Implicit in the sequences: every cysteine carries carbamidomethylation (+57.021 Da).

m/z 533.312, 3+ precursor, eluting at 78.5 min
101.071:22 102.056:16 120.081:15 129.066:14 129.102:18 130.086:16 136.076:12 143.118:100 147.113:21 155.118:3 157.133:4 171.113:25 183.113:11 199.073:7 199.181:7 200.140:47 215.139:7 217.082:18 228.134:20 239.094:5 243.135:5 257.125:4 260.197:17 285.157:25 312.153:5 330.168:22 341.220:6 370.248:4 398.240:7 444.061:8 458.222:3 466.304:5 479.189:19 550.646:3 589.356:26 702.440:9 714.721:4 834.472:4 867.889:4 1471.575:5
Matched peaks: 147.113: y1 +K, 260.197: y2 +I, 589.356: y5 +SEI, 702.440: y6 +I, 171.113: b2 +GI, 285.157: b3 +N, 398.240: b4 +L, 129.102: y1-H2O, 130.086: y1-NH3, 143.118: a2, 370.248: a4, 199.073: int SE-H2O, 200.140: int IN-CO, 215.139: int LE-CO, 217.082: int SE, 228.134: int IN, 243.135: int LE, 257.125: int QQ, 312.153: int ISE-H2O, 330.168: int ISE, 341.220: int INL, 458.222: int QISE, 101.071: imm(Q), 102.056: imm(E)
Proposed sequence: GINLLEQQISEIIK
Estimated confidence: secure
Modified residues: none; Calculated mass: 1596.9087 Da; Explained intensity: 78%; Backbone bonds with an ion: 7 of 13; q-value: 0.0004; Protein: Histidine kinase/HSP90-like ATPase domain-containing protein (HMPREF9195_01938, A0AA87TG24)

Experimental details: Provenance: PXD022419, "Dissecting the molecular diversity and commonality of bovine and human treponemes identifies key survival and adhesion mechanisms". Recorded for this sample: material: cell pellet. Digest: trypsin. Note that the instrument was Q Exactive.